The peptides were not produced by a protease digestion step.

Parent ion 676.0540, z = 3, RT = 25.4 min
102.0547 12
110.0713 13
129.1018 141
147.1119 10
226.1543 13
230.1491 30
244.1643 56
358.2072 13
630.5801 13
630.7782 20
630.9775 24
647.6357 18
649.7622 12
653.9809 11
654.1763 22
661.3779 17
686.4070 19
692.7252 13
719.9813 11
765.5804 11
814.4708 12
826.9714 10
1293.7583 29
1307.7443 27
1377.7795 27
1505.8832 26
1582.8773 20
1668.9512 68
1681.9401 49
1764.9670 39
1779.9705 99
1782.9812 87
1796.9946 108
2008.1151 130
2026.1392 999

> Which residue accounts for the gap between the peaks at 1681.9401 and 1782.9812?
The match is threonine (T): gap 101.0411, residue mass 101.0477.

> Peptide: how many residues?
17 residues in total.

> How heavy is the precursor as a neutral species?
2025.140 Da = 3 × (m/z − 1.00728).

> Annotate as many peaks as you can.
  147.1119 y_1
  244.1643 y_2
  686.4070 y_6
  814.4708 y_7
  1377.7795 y_12
  1505.8832 y_13
  1668.9512 y_14
  1796.9946 y_15
  230.1491 b_2
  358.2072 b_3
  1582.8773 b_13
  1681.9401 b_14
  1782.9812 b_15
  129.1018 y_1-H2O
  226.1543 y_2-H2O
  1779.9705 y_15-NH3
  1764.9670 b_15-H2O
  2026.1392 prec
  102.0547 E immonium
  110.0713 H immonium

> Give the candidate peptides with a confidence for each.
- TKQYKALKNHQLEVTPK [99%]